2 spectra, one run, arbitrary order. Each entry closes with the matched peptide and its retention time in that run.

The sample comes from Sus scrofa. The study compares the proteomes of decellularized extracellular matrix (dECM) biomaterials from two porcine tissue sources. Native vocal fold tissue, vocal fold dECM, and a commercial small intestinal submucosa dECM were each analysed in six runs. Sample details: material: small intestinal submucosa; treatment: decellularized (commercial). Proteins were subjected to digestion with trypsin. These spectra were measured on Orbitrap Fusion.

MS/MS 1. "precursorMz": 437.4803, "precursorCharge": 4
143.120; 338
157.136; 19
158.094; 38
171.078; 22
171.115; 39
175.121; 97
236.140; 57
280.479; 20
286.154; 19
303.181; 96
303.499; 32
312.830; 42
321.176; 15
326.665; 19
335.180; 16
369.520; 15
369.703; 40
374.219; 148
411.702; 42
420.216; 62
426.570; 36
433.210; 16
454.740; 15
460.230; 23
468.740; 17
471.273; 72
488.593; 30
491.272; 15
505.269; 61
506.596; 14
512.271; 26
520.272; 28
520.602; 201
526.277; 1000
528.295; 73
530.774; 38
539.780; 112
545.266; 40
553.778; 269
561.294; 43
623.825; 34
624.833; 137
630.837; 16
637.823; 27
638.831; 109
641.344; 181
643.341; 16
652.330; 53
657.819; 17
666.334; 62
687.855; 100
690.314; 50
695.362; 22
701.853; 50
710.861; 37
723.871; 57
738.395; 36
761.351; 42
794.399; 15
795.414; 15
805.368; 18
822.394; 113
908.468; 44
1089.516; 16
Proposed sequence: GLP(+15.99)GERGRP(+15.99)GPP(+15.99)GPAGAR
Confidence: 85%
Fragment assignments:
mz,ion
526.28,y16+++
143.12,a2
641.34,y7
374.22,y4
638.83,b13++
175.12,y1
303.18,y3
528.30,y6
471.27,y5
666.33,b7-NH3
505.27,b10++
723.87,y15-NH3++
236.14,y5++
908.47,y10
369.70,y8++
171.12,b2
158.09,y1-NH3
738.40,y8
426.57,y13+++
488.59,y15+++
695.36,y14-NH3++
171.08,internal P(+15.99)G
286.15,y3-NH3
630.84,y13-NH3++
454.74,y10++
795.41,y9
321.18,y7++
Recorded at 26.2 min

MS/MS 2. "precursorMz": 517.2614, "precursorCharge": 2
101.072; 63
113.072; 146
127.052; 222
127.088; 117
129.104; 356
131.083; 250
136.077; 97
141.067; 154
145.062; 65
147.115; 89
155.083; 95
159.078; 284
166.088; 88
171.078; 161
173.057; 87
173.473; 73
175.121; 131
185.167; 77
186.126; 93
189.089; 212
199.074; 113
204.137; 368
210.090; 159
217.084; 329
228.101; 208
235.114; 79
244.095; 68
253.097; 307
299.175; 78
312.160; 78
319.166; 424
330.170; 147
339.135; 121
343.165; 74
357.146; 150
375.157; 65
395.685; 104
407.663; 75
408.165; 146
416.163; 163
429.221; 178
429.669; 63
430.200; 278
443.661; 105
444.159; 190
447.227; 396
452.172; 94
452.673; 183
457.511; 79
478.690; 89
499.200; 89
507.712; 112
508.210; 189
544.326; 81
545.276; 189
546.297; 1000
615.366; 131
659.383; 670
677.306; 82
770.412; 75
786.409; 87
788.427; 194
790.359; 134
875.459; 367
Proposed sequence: GTSEIVQN(+0.98)GK
Confidence: 99%
Fragment assignments:
mz,ion
546.30,y5
659.38,y6
319.17,y3
447.23,y4
204.14,y2
875.46,y8
129.10,y1-H2O
217.08,internal SE
159.08,b2
430.20,y4-NH3
131.08,a2
189.09,internal TS
228.10,b3-H2O
788.43,y7
171.08,internal TS-H2O
141.07,b2-H2O
357.15,b4-H2O
330.17,internal SEI
199.07,internal SE-H2O
186.13,y2-H2O
147.12,y1
173.06,internal N(+0.98)G
312.16,internal SEI-H2O
770.41,y7-H2O
343.17,internal VQN(+0.98)
244.10,internal QN(+0.98)
145.06,internal N(+0.98)G-CO
375.16,b4
101.07,Q immonium
Recorded at 29.9 min